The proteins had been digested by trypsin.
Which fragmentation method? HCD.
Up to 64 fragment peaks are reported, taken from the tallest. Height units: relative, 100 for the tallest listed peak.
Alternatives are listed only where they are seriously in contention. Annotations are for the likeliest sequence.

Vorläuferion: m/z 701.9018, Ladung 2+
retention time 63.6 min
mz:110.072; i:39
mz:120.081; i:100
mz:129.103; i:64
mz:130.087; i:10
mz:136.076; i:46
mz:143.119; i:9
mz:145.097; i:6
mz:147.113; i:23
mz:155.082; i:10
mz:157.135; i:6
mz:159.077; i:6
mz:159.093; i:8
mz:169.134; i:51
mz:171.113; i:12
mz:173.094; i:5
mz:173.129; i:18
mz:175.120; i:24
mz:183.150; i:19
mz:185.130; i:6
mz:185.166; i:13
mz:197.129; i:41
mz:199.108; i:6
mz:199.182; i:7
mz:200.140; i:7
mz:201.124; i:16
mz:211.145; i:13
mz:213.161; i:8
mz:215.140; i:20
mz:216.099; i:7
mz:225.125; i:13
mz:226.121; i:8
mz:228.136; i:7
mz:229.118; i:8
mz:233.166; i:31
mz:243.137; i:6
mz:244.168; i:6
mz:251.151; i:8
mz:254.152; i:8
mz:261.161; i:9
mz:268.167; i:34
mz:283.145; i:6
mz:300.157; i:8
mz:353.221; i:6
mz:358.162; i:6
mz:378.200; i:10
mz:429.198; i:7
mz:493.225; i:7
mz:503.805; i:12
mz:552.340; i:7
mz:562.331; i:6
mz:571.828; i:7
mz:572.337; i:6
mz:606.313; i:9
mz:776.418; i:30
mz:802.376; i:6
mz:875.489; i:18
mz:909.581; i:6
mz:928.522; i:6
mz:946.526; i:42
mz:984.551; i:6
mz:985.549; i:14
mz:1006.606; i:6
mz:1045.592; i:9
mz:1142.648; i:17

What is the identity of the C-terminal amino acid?
Lysine (K)

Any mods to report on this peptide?
Nope.

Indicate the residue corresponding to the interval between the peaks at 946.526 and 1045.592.
The observed gap, 99.066, agrees with the residue mass of valine (V), 99.068.

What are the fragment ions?
120.08 (F immonium), 129.10 (y1-H2O), 130.09 (y1-NH3), 147.11 (y1), 228.14 (AVG internal), 233.17 (a2), 261.16 (b2), 268.17 (PVA internal), 378.20 (y4), 493.23 (y5), 571.83 (y12(2+)), 606.31 (y6), 776.42 (y8), 875.49 (y9), 928.52 (y10-H2O), 946.53 (y10), 1045.59 (y11), 1142.65 (y12)

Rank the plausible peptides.
FIPVAVGLLDSSGK
Confidence: 99%

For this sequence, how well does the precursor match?
theoretical_mz=701.9007; error=+1.6 ppm.